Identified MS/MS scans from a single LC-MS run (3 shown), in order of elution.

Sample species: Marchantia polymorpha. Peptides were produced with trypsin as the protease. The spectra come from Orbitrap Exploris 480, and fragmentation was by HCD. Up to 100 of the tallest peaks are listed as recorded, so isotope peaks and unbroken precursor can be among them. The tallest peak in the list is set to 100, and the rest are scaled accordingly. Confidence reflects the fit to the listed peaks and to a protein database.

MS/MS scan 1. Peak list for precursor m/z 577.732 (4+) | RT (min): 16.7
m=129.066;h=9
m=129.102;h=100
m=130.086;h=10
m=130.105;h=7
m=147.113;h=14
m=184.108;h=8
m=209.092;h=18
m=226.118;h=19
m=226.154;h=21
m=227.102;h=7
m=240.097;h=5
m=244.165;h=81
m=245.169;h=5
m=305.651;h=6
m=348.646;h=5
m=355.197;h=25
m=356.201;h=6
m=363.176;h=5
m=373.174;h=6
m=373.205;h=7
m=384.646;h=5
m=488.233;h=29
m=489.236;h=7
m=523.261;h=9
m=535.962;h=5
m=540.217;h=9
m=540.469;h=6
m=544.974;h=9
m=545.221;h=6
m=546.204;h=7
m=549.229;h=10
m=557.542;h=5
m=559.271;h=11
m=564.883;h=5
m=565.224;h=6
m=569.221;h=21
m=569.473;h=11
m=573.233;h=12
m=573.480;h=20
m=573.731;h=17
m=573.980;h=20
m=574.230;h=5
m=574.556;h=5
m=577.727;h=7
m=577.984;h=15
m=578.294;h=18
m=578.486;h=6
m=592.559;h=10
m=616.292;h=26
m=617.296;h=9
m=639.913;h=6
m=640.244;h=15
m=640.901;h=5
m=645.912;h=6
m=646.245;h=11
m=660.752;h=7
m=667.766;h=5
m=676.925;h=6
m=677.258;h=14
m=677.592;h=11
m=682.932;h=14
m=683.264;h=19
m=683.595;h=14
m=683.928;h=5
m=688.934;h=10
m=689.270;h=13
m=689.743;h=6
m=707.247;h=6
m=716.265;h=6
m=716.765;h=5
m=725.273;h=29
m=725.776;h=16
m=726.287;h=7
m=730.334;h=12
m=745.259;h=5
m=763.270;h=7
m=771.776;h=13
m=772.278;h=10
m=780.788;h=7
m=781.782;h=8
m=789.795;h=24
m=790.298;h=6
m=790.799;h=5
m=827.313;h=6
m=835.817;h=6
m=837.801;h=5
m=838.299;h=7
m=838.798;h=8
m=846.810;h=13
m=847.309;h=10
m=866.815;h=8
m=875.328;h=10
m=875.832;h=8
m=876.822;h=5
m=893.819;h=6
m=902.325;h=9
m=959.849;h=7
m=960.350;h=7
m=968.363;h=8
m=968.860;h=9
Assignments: 129.102 [y1-H2O], 244.165 [y2], 725.273 [b11 2+], 488.233 [y4], 616.292 [y6], 355.197 [y3-H2O], 789.795 [b12 2+], 226.154 [y2-H2O], 573.480 [parent-NH3 4+], 573.980 [parent-NH3 4+ 2nd isotope], 226.118 [b2-H2O], 573.731 [parent-NH3 4+ isotope], 725.776 [b11 2+ isotope], 147.113 [y1], 771.776 [y13 2+], 846.810 [b13 2+], 689.270 [b17 3+ isotope], 573.233 [parent-H2O 4+], 730.334 [y7], 646.245 [b16 3+ isotope], 559.271 [y5], 130.086 [y1-NH3], 847.309 [b13 2+ isotope], 772.278 [y13 2+ isotope], 875.328 [b14 2+], 688.934 [b17 3+], 617.296 [y6 isotope], 523.261 [int KEQH], 968.860 [b16 2+ isotope], 902.325 [b15-NH3 2+], 129.066 [int GA], 875.832 [b14 2+ isotope], 838.798 [b13-NH3 2+ isotope], 968.363 [b16 2+], 866.815 [b14-NH3 2+], 780.788 [b12-H2O 2+], 489.236 [y4 isotope], 959.849 [b16-NH3 2+], 960.350 [b16-NH3 2+ isotope], 838.299 [b13-NH3 2+], 373.205 [y3], 130.105 [y1-H2O isotope], 763.270 [y13-NH3 2+], 227.102 [b2-NH3], 660.752 [b10 2+], 373.174 [b3], 707.247 [y12 2+], 835.817 [y14 2+], 827.313 [y14-NH3 2+], 716.265 [b11-H2O 2+], 356.201 [y3-H2O isotope], 790.298 [b12 2+ isotope], 645.912 [b16 3+], 716.765 [b11-H2O 2+ isotope], 574.230 [parent-NH3 4+ 3rd isotope], 564.883 [b13 3+], 790.799 [b12 2+ 2nd isotope], 837.801 [b13-H2O 2+], 557.542 [y14 3+], 245.169 [y2 isotope]
Putative peptide: DKEQHKEEEEEENGADEPK plus a calcium ion in place of two protons (+37.947 Da), site not determined, probability 90%
Precursor neutral mass: 2306.899 Da

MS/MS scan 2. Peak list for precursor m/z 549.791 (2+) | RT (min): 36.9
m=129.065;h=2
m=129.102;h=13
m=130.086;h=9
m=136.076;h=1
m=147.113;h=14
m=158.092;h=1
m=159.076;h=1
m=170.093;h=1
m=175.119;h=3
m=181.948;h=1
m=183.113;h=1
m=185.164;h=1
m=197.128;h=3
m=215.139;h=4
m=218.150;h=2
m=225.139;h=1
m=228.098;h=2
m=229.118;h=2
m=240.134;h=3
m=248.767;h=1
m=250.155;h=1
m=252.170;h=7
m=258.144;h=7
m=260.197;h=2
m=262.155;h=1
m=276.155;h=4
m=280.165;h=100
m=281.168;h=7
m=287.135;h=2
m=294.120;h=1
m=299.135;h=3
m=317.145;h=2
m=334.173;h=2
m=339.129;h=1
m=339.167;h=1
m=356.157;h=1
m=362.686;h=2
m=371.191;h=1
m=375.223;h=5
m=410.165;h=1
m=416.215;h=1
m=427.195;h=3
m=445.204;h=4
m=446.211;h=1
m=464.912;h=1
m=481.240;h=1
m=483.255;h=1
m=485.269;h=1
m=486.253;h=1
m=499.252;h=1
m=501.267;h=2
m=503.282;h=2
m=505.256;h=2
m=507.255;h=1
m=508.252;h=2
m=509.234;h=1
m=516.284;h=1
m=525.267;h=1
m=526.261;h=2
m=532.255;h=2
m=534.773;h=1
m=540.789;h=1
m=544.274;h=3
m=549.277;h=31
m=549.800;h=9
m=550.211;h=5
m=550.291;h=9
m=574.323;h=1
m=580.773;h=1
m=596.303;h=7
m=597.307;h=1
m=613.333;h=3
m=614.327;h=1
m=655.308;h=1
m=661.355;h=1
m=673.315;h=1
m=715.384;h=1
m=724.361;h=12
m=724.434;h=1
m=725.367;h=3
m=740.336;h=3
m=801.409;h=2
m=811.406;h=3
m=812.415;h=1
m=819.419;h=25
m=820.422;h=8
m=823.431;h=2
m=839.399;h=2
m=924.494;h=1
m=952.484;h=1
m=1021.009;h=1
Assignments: 280.165 [b3], 819.419 [y8], 147.113 [y1], 129.102 [y1-H2O], 724.361 [b8], 130.086 [y1-NH3], 820.422 [y8 isotope], 281.168 [b3 isotope], 596.303 [b7], 252.170 [a3], 258.144 [y2-H2O], 375.223 [y3], 276.155 [y2], 725.367 [b8 isotope], 823.431 [b9], 317.145 [int GTSA], 801.409 [y8-H2O], 287.135 [int SAQ], 503.282 [y4], 229.118 [int VE], 540.789 [parent-H2O 2+], 661.355 [y6], 159.076 [int GT], 525.267 [b6], 597.307 [b7 isotope], 485.269 [y4-H2O], 507.255 [b6-H2O], 486.253 [y4-NH3], 574.323 [y5], 262.155 [b3-H2O]
Putative peptide: S(-h2o)PLGTSAQVEK, probability 85% or another sequence or form, probability 15%
Share of listed intensity explained: 63%; Organism: Marchantia polymorpha; Precursor neutral mass: 1097.567 Da

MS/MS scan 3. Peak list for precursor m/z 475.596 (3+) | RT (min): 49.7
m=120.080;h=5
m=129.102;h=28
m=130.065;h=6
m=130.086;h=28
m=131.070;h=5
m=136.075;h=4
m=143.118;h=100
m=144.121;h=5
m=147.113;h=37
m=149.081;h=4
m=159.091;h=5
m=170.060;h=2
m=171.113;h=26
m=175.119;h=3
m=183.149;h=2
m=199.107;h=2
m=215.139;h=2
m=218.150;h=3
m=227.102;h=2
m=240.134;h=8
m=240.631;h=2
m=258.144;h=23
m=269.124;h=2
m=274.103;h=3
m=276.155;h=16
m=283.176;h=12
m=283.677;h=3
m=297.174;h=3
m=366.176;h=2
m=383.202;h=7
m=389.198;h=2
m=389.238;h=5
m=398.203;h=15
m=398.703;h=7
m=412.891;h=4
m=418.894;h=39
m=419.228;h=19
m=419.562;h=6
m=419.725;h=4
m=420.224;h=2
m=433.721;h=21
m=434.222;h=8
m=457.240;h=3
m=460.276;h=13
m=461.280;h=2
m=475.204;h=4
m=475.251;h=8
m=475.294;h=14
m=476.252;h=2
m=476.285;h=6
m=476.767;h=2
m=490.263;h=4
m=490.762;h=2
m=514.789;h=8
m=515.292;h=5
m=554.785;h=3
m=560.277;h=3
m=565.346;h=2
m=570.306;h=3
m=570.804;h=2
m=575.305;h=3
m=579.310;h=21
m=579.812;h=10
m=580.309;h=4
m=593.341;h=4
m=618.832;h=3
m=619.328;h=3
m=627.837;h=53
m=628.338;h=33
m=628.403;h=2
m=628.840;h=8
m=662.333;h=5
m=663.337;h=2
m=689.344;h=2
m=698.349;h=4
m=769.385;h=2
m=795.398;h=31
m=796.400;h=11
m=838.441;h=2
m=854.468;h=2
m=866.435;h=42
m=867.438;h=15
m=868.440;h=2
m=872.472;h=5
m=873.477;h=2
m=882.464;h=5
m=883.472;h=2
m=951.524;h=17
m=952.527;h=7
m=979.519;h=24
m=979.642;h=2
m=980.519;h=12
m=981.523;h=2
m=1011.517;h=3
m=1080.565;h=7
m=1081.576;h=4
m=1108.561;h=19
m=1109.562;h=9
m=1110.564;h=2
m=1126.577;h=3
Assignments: 143.118 [a2], 627.837 [y11 2+], 418.894 [y11 3+], 147.113 [y1], 628.338 [y11 2+ isotope], 129.102 [y1-H2O], 130.086 [y1-NH3], 171.113 [b2], 258.144 [y2-H2O], 579.310 [y10 2+], 419.228 [y11 3+ isotope], 276.155 [y2], 460.276 [y4], 579.812 [y10 2+ isotope], 514.789 [y9 2+], 628.840 [y11 2+ 2nd isotope], 383.202 [int PER], 419.562 [y11 3+ 2nd isotope], 389.238 [y3], 144.121 [a2 isotope], 662.333 [y6], 872.472 [y8], 515.292 [y9 2+ isotope], 580.309 [y10 2+ 2nd isotope], 593.341 [int PERPI], 619.328 [y11-NH3 2+], 618.832 [y11-H2O 2+], 274.103 [int SDA], 570.306 [y10-H2O 2+], 575.305 [y5], 199.107 [int PE-CO], 227.102 [int PE], 873.477 [y8 isotope], 461.280 [y4 isotope], 854.468 [y8-H2O], 663.337 [y6 isotope], 570.804 [y10-H2O 2+ isotope]
Putative peptide: AVPERPISDALEK, probability 99%
Share of listed intensity explained: 56%; Precursor neutral mass: 1423.766 Da